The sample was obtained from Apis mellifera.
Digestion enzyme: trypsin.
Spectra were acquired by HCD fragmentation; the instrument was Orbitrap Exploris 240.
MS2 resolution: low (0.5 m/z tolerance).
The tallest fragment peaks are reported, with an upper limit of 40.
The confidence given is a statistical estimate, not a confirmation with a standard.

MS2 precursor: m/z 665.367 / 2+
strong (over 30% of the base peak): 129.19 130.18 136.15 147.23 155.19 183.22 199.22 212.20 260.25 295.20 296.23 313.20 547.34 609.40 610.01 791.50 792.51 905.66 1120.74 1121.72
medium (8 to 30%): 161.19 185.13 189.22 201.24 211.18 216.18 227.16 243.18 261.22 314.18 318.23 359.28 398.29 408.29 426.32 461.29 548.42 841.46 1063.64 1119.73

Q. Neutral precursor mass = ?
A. Computed: 1328.719 Da. Method: (m/z − 1.00728) × 2.

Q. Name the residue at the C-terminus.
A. Lysine, K.

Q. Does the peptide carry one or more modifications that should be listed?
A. No, nothing to report.

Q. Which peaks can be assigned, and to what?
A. y1 147.23, y2 260.25, y3 359.28, y5 547.34, y7 791.50, y11 1119.73, b2 211.18, b5 426.32, y1-H2O 129.19, y2-NH3 243.18, b5-H2O 408.29, a2 183.22, a5 398.29

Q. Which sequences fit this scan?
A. IPGGTIEDSTVLK, 0.99

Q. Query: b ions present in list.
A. b2 and b5.

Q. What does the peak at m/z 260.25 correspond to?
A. What appears at m/z 260.25 is y2, namely the last 2 residues (LK), charge 1+.